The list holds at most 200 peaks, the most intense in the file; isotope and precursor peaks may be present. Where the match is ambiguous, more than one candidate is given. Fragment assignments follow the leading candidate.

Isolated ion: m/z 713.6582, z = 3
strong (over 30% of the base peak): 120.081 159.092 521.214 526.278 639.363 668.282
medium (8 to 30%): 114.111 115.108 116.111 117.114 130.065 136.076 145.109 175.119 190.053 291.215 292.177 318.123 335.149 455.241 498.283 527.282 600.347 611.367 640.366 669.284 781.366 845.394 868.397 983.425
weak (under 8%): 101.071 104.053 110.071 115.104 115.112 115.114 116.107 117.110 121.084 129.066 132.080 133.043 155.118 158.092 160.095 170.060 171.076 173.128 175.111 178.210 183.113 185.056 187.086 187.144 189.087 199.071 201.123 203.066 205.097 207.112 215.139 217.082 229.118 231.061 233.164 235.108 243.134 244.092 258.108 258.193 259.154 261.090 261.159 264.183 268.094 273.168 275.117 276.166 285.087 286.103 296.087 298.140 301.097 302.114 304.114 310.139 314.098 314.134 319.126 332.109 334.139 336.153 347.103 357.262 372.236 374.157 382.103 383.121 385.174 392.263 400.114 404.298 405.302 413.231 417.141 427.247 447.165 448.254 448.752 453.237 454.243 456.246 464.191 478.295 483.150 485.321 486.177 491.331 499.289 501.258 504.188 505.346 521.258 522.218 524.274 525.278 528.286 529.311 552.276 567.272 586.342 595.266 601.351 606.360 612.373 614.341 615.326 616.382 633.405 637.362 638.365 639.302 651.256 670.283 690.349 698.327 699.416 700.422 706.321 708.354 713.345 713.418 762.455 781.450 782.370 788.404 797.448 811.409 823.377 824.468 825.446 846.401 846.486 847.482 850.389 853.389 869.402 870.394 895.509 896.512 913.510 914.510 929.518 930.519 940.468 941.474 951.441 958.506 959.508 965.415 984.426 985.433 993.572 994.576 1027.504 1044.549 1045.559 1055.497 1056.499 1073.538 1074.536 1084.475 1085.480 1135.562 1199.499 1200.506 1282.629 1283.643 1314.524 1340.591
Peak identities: {"175.12": "y1", "335.15": "y2", "464.19": "y3", "521.21": "y4", "668.28": "y5", "781.37": "y6", "868.40": "y7", "983.43": "y8", "1084.48": "y9", "1199.50": "y10", "1314.52": "y11", "292.18": "b1", "455.24": "b2", "526.28": "b3", "639.36": "b4", "825.45": "b5", "940.47": "b6", "1055.50": "b7", "158.09": "y1-NH3", "318.12": "y2-NH3", "447.17": "y3-NH3", "504.19": "y4-NH3", "651.26": "y5-NH3", "850.39": "y7-H2O", "965.42": "y8-H2O", "1340.59": "b10-H2O", "264.18": "a1", "427.25": "a2", "498.28": "a3", "611.37": "a4", "797.45": "a5", "1027.50": "a7", "173.13": "SL-CO internal", "183.11": "SL-H2O internal", "185.06": "DS-H2O internal", "189.09": "DT-CO internal", "199.07": "DT-H2O internal", "201.12": "SL internal", "203.07": "DS internal", "205.10": "FG internal", "207.11": "YA-CO internal", "217.08": "DT internal", "231.06": "DD internal", "233.16": "LF-CO internal", "235.11": "YA internal", "261.16": "LF internal", "286.10": "TDS-H2O internal", "302.11": "WD internal", "304.11": "TDS internal", "314.10": "DDT-H2O internal", "332.11": "DDT internal", "334.14": "FGE internal", "347.10": "GEC(+57.02) internal", "417.14": "WDD internal", "120.08": "immonium F", "133.04": "immonium C(cam)", "136.08": "immonium Y", "159.09": "immonium W", "145.11": "intact tag", "114.11": "reporter ion", "115.10": "reporter ion", "115.11": "reporter ion", "115.11": "reporter ion", "115.11": "reporter ion", "116.11": "reporter ion", "116.11": "reporter ion", "117.11": "reporter ion", "117.11": "reporter ion", "121.08": "immonium F isotope", "160.10": "immonium W isotope", "319.13": "y2-NH3 isotope", "336.15": "y2 isotope", "456.25": "b2 isotope", "499.29": "a3 isotope", "522.22": "y4 isotope", "527.28": "b3 isotope", "528.29": "b3 2nd isotope", "612.37": "a4 isotope", "640.37": "b4 isotope", "669.28": "y5 isotope", "670.28": "y5 2nd isotope", "782.37": "y6 isotope", "869.40": "y7 isotope", "941.47": "b6 isotope", "984.43": "y8 isotope", "985.43": "y8 2nd isotope", "1056.50": "b7 isotope", "1085.48": "y9 isotope", "1200.51": "y10 isotope"}
Proposed peptide: (+144.10)-FYAIWDDTDSLFGEC(+57.02)R, 0.99
Molecular formula: C94[13C]3H135N22[15N]O30S | Calculated monoisotopic mass: 2137.9537 Da | Explained intensity: 71% | Cleavages seen: 15 of 15 | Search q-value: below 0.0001 | From protein: EF-hand domain-containing protein 1 (Efhc1, Q9D9T8) | Protein's organism: Mus musculus | Measured neutral mass: 2137.953 Da | Order not shown by the fragments: none

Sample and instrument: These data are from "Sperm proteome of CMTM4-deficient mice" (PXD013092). Source organism: Mus musculus. Experimental condition: material: sperm; itraq mix: Cmtm4 knockout and wild type. Proteins were proteolysed with trypsin. Instrument used: Q Exactive.